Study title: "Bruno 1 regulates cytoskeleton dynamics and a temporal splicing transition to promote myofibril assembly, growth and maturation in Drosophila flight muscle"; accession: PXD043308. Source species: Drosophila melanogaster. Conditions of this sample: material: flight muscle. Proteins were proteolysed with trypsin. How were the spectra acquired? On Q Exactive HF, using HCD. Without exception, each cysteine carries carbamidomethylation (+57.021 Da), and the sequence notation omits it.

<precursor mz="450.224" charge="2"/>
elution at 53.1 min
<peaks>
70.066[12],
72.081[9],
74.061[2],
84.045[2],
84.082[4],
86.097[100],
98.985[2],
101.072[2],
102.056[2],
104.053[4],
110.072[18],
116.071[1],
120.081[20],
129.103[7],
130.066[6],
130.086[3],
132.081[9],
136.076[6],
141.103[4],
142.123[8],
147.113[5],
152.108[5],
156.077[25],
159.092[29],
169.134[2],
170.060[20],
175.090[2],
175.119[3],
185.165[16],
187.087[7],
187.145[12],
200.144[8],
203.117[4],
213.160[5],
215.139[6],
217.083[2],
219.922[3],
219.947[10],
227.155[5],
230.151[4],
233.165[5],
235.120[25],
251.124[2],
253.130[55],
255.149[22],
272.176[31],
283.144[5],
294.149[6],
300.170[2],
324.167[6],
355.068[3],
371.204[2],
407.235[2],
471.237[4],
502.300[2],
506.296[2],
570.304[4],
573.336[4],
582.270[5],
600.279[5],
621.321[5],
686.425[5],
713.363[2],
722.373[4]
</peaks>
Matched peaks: 86.10 L/I immonium, 253.13 y2, 272.18 a2, 159.09 W immonium, 156.08 y1, 235.12 y2-H2O, 120.08 F immonium, 110.07 H immonium, 70.07 P immonium, 324.17 y3, 600.28 y5, 582.27 y5-H2O, 471.24 y4, 102.06 E immonium, 84.05 E-H2O immonium, 300.17 b2, 713.36 y6
Possible peptides:
  WIEFAPH	99%
PTMs: none | Elemental formula: C45H58N10O10 | Theoretical neutral mass: 898.4337 Da | Matched intensity: 57% | Backbone bonds with an ion: 6 of 6 | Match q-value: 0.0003 | Species: Drosophila melanogaster | Measured neutral mass: 898.433 Da